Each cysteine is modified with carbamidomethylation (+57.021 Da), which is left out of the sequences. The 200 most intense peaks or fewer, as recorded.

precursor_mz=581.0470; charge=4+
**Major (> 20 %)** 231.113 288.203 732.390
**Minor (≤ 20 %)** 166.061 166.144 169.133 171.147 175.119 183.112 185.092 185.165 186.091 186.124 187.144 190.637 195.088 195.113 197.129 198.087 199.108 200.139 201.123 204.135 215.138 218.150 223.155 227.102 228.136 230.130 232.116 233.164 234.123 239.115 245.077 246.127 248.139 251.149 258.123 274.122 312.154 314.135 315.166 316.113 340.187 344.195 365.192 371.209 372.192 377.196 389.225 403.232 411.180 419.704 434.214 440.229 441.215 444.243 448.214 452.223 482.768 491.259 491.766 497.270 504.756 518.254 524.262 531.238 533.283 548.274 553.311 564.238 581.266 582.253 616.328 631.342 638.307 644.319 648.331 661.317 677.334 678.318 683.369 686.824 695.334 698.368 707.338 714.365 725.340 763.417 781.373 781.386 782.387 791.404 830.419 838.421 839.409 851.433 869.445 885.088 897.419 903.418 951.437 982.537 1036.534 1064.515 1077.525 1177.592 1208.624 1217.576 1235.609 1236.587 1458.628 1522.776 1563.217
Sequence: QFLCIHGGLSPELHTLDDLR
Posterior probability: 0.99
PTMs: only the fixed ones
Monoisotopic mass: 2320.1634 Da
Cleavages seen: 13 of 19
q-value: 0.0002
Protein match: Serine/threonine-protein phosphatase (BJF96_g5937, A0A2J8ESA1)
Position in protein: 234-253
Species: Verticillium dahliae
Residues the ladder does not order: Q1-L3, C4-I5, G7-L9, P11-E12
Peak annotations: y2 = 288.203, y6 = 732.390, y7 = 869.445, y1 = 175.119, internal IH = 251.149, y5 = 631.342, internal PE = 227.102, y7-H2O = 851.433, y10 = 1208.624, internal LC-CO = 246.127, a2 = 248.139, y3 = 403.232, b4-H2O = 531.238, b5-H2O = 644.319, internal LC = 274.122, y4 = 518.254, internal HG = 195.088, internal CIH = 411.180, b2-H2O = 258.123, y14 = 1522.776, internal IH-CO = 223.155, internal PEL = 340.187, y8 = 982.537, b12-H2O 2+ = 661.317, internal GGL = 228.136, internal HT = 239.115, b6-H2O = 781.386, b8-H2O 2+ = 448.214, internal IHGG = 365.192, internal LS = 201.123, internal SPE = 314.135, internal LS-H2O = 183.112, internal TL-CO = 187.144, b10-H2O 2+ = 548.274, y15 2+ = 830.419, internal TL-H2O = 197.129, b3-H2O = 371.209, internal SP = 185.092, internal GGLS = 315.166, y8-H2O 2+ = 482.768, internal LCIH = 524.262, b3-NH3 = 372.192, internal PE-CO = 199.108, b7-H2O 2+ = 419.704, internal TL = 215.138, b9-H2O 2+ = 504.756, y11 2+ = 648.331, b3 = 389.225, y8 2+ = 491.766, b6-H2O 13C = 782.387

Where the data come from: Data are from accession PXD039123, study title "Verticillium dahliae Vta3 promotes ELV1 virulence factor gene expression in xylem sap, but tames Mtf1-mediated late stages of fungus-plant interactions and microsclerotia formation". Sample organism: Verticillium dahliae JR2. Sample details: strain: JR2; material: mycelium; medium: potato dextrose medium; time: 5 days growth; extract: GFP-Trap pull-down eluate. Proteolytic enzyme: trypsin. Which instrument? Q Exactive HF. Multiply charged fragments may be listed at their singly charged m/z, since the data were charge-deconvoluted.